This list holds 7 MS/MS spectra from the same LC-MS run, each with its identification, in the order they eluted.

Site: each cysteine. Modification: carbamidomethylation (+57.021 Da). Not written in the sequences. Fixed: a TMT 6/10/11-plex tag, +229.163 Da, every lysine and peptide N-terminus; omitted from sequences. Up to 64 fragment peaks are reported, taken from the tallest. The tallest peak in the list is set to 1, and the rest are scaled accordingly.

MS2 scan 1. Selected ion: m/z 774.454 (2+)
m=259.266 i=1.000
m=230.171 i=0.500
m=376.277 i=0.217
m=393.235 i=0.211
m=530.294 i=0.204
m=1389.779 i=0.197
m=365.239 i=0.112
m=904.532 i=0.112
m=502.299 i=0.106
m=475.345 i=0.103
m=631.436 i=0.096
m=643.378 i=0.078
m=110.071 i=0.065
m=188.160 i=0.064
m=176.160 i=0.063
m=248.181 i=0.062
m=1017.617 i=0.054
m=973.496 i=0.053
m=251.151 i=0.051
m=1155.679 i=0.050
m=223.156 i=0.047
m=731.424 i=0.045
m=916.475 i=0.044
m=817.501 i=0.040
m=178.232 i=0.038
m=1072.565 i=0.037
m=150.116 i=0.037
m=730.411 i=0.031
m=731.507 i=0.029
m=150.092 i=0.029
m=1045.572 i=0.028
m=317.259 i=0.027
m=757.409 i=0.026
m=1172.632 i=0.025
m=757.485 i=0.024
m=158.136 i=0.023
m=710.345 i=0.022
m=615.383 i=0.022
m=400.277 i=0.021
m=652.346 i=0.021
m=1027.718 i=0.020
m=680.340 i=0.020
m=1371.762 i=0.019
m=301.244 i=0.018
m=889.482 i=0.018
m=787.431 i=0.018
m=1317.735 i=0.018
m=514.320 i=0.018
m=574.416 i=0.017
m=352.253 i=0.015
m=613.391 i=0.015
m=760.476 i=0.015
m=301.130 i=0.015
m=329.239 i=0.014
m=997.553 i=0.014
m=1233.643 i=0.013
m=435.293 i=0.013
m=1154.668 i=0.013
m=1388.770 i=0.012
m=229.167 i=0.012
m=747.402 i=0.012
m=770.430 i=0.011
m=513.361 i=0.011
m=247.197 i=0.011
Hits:
1) YHLSGEGVVK picked at isotope +1 - secure
Peak identities: imm(H) = 110.071; intact tag = 230.171; a1 = 365.239; y1 = 376.277; b1 = 393.235; y2 = 475.345; a2 = 502.299; b2 = 530.294; y3 = 574.416; a3 = 615.383; y4 = 631.436; b3 = 643.378; b4 = 730.411; y5 = 760.476; b5 = 787.431; y6 = 817.501; y7 = 904.532; b6 = 916.475; b7 = 973.496; y8 = 1017.617; b8 = 1072.565; y9 = 1154.668; y9 M+1 = 1155.679

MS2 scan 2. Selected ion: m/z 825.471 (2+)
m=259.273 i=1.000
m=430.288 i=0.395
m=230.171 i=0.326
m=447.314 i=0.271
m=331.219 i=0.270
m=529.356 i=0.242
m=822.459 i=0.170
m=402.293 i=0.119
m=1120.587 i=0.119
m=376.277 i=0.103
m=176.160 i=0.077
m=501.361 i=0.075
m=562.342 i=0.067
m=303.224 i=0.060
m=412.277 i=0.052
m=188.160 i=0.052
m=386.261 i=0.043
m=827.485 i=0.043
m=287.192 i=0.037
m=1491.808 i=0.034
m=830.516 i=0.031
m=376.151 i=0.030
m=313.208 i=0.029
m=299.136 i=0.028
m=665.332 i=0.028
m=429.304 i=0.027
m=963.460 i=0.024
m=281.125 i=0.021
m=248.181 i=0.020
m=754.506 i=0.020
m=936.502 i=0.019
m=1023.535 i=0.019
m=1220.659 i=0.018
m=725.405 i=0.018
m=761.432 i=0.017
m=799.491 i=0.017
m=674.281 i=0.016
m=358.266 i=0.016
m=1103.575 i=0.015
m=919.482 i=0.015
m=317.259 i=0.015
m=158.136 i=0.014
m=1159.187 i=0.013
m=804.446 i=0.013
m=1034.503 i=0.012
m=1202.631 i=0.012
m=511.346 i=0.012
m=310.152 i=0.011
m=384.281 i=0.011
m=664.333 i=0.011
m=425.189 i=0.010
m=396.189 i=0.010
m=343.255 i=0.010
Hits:
1) TVVPSNPYDAK picked at isotope +1 - secure
Peak identities: intact tag = 230.171; int(PSN-H2O) = 281.125; int(PSN) = 299.136; a1 = 303.224; b1 = 331.219; y1-H2O = 358.266; int(PYD) = 376.151; y1 = 376.277; int(PSNP) = 396.189; a2 = 402.293; b2-H2O = 412.277; y2-H2O = 429.304; b2 = 430.288; y2 = 447.314; a3 = 501.361; b3-H2O = 511.346; b3 = 529.356; y3 = 562.342; int(PSNPYD) = 674.281; y4 = 725.405; a6 = 799.491; y5-H2O = 804.446; y5 = 822.459; b6 = 827.485; y6-NH3 = 919.482; y6 = 936.502; y7 = 1023.535; y8 = 1120.587; b9 = 1202.631

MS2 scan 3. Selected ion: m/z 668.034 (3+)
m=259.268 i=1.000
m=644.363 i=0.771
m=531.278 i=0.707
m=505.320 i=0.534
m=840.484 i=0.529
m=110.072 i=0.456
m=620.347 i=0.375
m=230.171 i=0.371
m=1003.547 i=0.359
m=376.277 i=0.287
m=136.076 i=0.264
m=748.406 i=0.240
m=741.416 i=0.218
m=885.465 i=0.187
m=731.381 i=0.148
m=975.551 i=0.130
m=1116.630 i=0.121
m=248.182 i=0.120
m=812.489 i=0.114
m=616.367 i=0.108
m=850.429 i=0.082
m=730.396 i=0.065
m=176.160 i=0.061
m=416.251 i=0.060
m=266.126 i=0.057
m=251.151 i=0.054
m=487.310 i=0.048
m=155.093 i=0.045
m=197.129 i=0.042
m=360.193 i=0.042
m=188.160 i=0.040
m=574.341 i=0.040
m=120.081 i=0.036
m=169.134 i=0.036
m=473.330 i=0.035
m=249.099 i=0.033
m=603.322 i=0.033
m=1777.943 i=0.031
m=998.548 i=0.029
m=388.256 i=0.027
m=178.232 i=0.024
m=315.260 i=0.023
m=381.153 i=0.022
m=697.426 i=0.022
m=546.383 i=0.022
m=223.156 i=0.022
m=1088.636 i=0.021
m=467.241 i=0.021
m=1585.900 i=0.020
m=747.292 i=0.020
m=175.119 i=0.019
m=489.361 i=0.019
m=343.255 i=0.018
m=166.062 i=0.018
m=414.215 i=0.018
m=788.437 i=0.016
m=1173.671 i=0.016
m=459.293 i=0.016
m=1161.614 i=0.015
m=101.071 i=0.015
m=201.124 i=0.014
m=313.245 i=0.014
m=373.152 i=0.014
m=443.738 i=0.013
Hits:
1) WDIPVYLHQN[Deamidated]EK picked at isotope +1 - probable
Peak identities: imm(Q) = 101.071; imm(H) = 110.072; imm(Y) = 136.076; int(PV-CO) = 169.134; int(PV) = 197.129; int(LH-CO) = 223.156; intact tag = 230.171; int(LH) = 251.151; int(HQ) = 266.126; int(PVY) = 360.193; y1 = 376.277; int(HQN[Deamidated]) = 381.153; a1 = 388.256; int(YLH) = 414.215; b1 = 416.251; y2-H2O = 487.310; y2 = 505.320; b2 = 531.278; y3-NH3 = 603.322; a3 = 616.367; y3 = 620.347; b3 = 644.363; y4-H2O = 730.396; y4-NH3 = 731.381; b4 = 741.416; y4 = 748.406; a5 = 812.489; b5 = 840.484; y5 = 885.465; a6 = 975.551; y6 = 998.548; b6 = 1003.547; a7 = 1088.636; b7 = 1116.630; y7 = 1161.614

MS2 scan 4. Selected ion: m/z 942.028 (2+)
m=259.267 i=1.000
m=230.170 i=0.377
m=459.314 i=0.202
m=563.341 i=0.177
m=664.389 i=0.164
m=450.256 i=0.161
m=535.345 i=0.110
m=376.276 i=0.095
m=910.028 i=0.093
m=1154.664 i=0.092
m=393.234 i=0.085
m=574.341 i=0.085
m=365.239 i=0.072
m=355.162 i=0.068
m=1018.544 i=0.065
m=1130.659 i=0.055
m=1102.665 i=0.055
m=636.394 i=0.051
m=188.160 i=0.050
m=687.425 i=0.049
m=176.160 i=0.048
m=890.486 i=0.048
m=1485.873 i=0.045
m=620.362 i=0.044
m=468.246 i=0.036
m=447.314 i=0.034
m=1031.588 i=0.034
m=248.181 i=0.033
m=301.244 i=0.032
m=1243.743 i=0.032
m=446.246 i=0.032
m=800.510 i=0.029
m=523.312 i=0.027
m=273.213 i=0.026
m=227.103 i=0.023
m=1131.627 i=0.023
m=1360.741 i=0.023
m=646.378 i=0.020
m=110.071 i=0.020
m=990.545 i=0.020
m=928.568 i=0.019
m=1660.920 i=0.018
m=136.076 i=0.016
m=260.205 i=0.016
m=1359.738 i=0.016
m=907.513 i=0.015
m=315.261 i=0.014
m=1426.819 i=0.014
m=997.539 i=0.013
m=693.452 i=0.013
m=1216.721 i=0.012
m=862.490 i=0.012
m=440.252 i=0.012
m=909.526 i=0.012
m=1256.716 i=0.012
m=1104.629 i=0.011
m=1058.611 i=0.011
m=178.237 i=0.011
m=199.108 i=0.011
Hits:
1) YGLTPEQIIDM[Oxidation]K picked at isotope +1 - secure
Peak identities: imm(Y) = 136.076; intact tag = 230.170; int(PEQ) = 355.162; a1 = 365.239; y1 = 376.276; b1 = 393.234; b2 = 450.256; y2-CH4SO = 459.314; int(PEQI) = 468.246; y2 = 523.312; a3 = 535.345; b3 = 563.341; y3-CH4SO = 574.341; a4 = 636.394; b4-H2O = 646.378; b4 = 664.389; y4-CH4SO = 687.425; y5-CH4SO = 800.510; a6 = 862.490; b6 = 890.486; precursor-CH4SO++ = 909.526; precursor-CH4SO++ M+1 = 910.028; y6-CH4SO = 928.568; a7 = 990.545; b7 = 1018.544; b8 = 1131.627; y8-CH4SO = 1154.664; b10 = 1359.738; b10 M+1 = 1360.741

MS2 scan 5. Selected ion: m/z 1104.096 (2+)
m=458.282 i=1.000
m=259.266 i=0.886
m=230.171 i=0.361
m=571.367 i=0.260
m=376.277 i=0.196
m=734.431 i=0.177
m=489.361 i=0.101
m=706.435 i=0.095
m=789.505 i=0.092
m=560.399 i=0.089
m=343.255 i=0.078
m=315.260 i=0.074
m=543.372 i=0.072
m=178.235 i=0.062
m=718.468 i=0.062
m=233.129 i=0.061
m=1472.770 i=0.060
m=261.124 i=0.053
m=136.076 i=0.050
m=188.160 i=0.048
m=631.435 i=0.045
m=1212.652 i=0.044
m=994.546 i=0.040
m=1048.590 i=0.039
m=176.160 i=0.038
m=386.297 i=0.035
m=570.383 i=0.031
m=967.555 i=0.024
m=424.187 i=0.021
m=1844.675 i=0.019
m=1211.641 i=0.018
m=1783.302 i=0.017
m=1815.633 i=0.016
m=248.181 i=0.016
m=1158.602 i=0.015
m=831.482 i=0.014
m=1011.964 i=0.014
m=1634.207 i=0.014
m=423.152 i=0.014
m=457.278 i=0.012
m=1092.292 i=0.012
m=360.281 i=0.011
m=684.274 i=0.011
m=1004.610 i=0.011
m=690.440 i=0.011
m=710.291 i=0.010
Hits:
1) LDIYPYYGSDASAAIK picked at isotope +2 - secure
Peak identities: imm(Y) = 136.076; intact tag = 230.171; int(YP-CO) = 233.129; int(YP) = 261.124; a1 = 315.260; b1 = 343.255; y1 = 376.277; int(YGSD) = 423.152; int(YPY) = 424.187; b2 = 458.282; y2 = 489.361; a3 = 543.372; y3 = 560.399; b3 = 571.367; y4 = 631.435; a4 = 706.435; y5 = 718.468; b4 = 734.431; y6 = 789.505; b5 = 831.482; b6 = 994.546; y9 = 1048.590; y10 = 1211.641; y10 M+1 = 1212.652

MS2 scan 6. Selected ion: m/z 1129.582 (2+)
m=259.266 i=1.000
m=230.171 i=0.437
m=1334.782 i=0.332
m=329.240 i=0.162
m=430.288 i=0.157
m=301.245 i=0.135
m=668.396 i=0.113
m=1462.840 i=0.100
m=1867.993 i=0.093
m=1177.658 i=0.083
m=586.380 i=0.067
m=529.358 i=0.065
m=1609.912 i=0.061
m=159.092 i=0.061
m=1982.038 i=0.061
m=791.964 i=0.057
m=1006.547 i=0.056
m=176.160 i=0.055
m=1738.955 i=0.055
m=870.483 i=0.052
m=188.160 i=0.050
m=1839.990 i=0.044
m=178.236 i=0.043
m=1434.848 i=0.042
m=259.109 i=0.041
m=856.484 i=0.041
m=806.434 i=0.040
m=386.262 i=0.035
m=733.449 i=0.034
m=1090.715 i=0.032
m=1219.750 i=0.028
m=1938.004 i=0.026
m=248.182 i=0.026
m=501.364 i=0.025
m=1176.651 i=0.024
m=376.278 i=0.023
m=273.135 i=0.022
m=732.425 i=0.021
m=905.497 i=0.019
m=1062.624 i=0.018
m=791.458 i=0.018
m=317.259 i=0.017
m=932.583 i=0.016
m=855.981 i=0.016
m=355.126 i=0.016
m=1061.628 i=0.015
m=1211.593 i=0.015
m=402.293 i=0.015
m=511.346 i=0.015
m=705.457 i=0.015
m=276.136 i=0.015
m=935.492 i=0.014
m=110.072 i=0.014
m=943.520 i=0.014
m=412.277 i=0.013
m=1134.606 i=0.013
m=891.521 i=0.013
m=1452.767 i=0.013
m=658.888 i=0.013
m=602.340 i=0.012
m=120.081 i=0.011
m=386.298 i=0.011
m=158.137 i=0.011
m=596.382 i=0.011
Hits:
1) VTVGFKEDQFEENWA picked at isotope +1 - secure
Peak identities: imm(F) = 120.081; imm(W) = 159.092; intact tag = 230.171; y2 = 276.136; a1 = 301.245; b1 = 329.240; a2 = 402.293; b2-H2O = 412.277; b2 = 430.288; a3 = 501.364; b3-H2O = 511.346; b3 = 529.358; b4 = 586.380; int(KED) = 602.340; b8-H2O++ = 658.888; a5 = 705.457; b5 = 733.449; b6 = 1090.715; b7 = 1219.750; b8 = 1334.782; a9 = 1434.848; b9 = 1462.840; b10 = 1609.912; b11 = 1738.955; a12 = 1839.990; b12 = 1867.993; b13 = 1982.038

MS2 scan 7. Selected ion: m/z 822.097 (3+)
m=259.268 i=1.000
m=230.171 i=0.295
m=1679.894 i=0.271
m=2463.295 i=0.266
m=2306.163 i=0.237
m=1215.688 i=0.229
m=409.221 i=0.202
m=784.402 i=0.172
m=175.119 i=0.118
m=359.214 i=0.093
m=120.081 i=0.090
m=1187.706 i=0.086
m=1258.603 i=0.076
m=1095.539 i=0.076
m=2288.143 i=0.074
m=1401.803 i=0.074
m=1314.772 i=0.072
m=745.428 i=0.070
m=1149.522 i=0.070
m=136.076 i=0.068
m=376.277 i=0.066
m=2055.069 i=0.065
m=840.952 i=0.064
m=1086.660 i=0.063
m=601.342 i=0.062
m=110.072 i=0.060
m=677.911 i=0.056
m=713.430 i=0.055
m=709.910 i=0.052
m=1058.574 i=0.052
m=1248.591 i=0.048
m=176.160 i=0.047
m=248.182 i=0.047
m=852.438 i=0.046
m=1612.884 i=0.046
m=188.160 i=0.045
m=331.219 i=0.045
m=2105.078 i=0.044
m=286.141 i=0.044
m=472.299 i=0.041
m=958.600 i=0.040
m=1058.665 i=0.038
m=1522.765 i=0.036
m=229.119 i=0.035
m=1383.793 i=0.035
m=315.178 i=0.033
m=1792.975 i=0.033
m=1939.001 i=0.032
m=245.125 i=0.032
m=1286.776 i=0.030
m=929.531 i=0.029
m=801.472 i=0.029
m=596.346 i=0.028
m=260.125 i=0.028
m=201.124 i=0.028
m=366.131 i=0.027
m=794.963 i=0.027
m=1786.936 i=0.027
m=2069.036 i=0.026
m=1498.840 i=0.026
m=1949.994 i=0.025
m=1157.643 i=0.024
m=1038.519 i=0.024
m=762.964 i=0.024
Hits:
1) ELEKQEVSYDLFN[Deamidated]FSR picked at isotope +1 - probable
Peak identities: imm(F) = 120.081; imm(Y) = 136.076; y1 = 175.119; intact tag = 230.171; y2-NH3 = 245.125; a1 = 331.219; b1 = 359.214; int(SYD) = 366.131; y3 = 409.221; b2 = 472.299; b3 = 601.342; y6 = 784.402; b4 = 958.600; a5 = 1058.665; b5 = 1086.660; y9 = 1149.522; y10 = 1248.591; a7 = 1286.776; b7 = 1314.772; b8-H2O = 1383.793; b8 = 1401.803; b10 = 1679.894; b11 = 1792.975; b13 = 2055.069; y15 = 2105.078; precursor = 2463.295

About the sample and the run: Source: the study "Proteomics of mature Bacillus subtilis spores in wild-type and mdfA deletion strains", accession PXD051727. The sample was prepared from Bacillus subtilis PY79. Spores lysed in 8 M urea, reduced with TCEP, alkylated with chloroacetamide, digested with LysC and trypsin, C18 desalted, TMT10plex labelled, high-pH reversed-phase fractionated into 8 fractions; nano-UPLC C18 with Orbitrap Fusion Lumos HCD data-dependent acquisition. Sample details: strain: PY79; material: mature spores; extract: high pH reversed-phase peptide fraction; fraction: 4. Digestion of the proteins employed trypsin.